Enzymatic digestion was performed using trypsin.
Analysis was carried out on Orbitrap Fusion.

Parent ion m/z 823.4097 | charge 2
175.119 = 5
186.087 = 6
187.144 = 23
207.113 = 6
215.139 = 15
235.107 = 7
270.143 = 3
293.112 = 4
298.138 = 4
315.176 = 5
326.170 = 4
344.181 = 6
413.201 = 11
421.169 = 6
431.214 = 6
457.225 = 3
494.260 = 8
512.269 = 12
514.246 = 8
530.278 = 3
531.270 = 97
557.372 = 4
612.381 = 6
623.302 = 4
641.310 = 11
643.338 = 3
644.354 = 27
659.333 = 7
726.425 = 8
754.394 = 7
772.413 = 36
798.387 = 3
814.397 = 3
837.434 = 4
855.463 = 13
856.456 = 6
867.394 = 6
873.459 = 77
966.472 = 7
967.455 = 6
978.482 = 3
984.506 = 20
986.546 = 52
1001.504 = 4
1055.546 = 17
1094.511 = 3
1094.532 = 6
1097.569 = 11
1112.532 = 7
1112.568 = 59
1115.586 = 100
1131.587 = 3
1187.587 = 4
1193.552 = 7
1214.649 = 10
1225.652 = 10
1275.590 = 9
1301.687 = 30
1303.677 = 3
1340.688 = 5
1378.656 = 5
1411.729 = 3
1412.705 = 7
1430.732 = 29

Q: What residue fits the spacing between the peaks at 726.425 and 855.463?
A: Taking the difference yields 129.038, in agreement with glutamate (E), residue mass 129.043.

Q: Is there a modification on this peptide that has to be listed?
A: No.

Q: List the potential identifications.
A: SFADLGAEENPALGVR
Confidence: secure
Alternative assignments: -

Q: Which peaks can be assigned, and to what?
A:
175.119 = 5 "y1"
186.087 = 6 "n/a"
187.144 = 23 "n/a"
207.113 = 6 "a2"
215.139 = 15 "n/a"
235.107 = 7 "b2"
270.143 = 3 "n/a"
293.112 = 4 "n/a"
298.138 = 4 "n/a"
315.176 = 5 "n/a"
326.170 = 4 "n/a"
344.181 = 6 "n/a"
413.201 = 11 "n/a"
421.169 = 6 "b4"
431.214 = 6 "n/a"
457.225 = 3 "n/a"
494.260 = 8 "n/a"
512.269 = 12 "n/a"
514.246 = 8 "n/a"
530.278 = 3 "n/a"
531.270 = 97 "n/a"
557.372 = 4 "n/a"
612.381 = 6 "y6"
623.302 = 4 "n/a"
641.310 = 11 "n/a"
643.338 = 3 "n/a"
644.354 = 27 "n/a"
659.333 = 7 "n/a"
726.425 = 8 "y7"
754.394 = 7 "n/a"
772.413 = 36 "n/a"
798.387 = 3 "n/a"
814.397 = 3 "precursor-H2O²⁺"
837.434 = 4 "n/a"
855.463 = 13 "y8"
856.456 = 6 "n/a"
867.394 = 6 "n/a"
873.459 = 77 "n/a"
966.472 = 7 "n/a"
967.455 = 6 "n/a"
978.482 = 3 "n/a"
984.506 = 20 "y9"
986.546 = 52 "n/a"
1001.504 = 4 "n/a"
1055.546 = 17 "y10"
1094.511 = 3 "n/a"
1094.532 = 6 "n/a"
1097.569 = 11 "n/a"
1112.532 = 7 "n/a"
1112.568 = 59 "y11"
1115.586 = 100 "n/a"
1131.587 = 3 "n/a"
1187.587 = 4 "n/a"
1193.552 = 7 "n/a"
1214.649 = 10 "n/a"
1225.652 = 10 "y12"
1275.590 = 9 "n/a"
1301.687 = 30 "n/a"
1303.677 = 3 "n/a"
1340.688 = 5 "y13"
1378.656 = 5 "n/a"
1411.729 = 3 "y14"
1412.705 = 7 "n/a"
1430.732 = 29 "n/a"